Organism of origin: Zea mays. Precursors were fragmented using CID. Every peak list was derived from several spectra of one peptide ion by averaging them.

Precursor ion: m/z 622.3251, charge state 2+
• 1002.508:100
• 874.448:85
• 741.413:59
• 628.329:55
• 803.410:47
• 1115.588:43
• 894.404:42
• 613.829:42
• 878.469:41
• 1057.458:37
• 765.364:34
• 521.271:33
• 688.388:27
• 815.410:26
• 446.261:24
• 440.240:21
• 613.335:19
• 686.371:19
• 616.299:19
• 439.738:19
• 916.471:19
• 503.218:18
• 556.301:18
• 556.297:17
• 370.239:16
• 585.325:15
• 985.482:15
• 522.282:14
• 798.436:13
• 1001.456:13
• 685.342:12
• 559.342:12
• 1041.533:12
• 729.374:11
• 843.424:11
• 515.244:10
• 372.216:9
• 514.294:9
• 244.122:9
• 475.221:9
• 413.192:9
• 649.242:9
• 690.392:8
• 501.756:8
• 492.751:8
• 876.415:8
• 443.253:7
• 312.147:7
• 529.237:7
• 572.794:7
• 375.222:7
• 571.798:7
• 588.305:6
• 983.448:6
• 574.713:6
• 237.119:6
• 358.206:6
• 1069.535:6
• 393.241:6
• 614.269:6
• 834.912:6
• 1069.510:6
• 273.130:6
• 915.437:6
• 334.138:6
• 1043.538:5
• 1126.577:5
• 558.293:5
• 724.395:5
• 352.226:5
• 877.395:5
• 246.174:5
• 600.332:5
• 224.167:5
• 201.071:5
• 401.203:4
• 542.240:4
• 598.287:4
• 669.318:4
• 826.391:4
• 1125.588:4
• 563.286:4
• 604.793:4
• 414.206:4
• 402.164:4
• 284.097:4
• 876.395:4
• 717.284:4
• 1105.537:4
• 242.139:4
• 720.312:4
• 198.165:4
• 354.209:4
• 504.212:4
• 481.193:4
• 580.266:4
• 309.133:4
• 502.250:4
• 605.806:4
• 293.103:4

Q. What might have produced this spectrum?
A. TTYHLINPER (99%)

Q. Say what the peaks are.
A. 741.413: y6, 628.329: y5, 878.469: y7, 521.271: y8++, 616.299: b5, 439.738: y7++, 503.218: b4, 1041.533: y8, 729.374: b6, 843.424: b7, 515.244: y4, 475.221: a4, 571.798: y9++, 588.305: a5, 1069.535: b9, 724.395: y6-NH3, 401.203: y3, 598.287: b5-H2O, 826.391: b7-NH3, 563.286: y9-NH3++, 414.206: int(YHL)

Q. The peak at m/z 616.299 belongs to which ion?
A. Peak at m/z 616.299, assigned b5: the first 5 residues (TTYHL), charge 1+.

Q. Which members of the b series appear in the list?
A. b4, b5, b6, b7 and b9.